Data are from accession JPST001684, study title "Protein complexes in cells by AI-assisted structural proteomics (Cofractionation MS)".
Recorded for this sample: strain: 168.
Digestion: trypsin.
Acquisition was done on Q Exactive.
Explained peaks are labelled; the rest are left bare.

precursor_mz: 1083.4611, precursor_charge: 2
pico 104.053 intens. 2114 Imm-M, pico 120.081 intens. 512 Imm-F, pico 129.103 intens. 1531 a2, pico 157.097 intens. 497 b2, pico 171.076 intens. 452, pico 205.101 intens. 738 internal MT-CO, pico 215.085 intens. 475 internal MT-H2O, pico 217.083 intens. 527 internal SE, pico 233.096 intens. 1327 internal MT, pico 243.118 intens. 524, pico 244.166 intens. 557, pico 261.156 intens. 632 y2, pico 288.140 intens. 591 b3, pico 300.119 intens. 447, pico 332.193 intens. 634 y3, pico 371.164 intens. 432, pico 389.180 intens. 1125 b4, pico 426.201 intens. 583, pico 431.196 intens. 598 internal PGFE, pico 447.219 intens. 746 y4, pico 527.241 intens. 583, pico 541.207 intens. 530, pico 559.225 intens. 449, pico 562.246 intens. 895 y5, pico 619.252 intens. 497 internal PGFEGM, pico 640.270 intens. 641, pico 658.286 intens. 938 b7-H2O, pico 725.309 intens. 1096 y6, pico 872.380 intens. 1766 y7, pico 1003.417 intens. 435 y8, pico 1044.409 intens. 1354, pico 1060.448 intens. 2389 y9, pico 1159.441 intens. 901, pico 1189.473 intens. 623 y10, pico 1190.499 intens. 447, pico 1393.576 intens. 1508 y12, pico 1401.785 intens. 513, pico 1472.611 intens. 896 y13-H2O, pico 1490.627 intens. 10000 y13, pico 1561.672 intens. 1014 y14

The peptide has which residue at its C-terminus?
K, lysine.

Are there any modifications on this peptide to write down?
No, none.

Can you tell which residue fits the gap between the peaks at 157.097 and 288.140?
The gap is 131.043, which matches methionine (M), residue mass 131.040.

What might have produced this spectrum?
GVMTSEAPGFEGMFYDDANK [99%]

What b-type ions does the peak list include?
b2, b3 and b4.

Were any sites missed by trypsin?
It has none.

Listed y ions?
y2, y3, y4, y5, y6, y7, y8, y9, y10, y12, y13 and y14.

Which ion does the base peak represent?
Ion: y13. m/z: 1490.627. Corresponds to the last 13 residues (PGFEGMFYDDANK), charge 1+.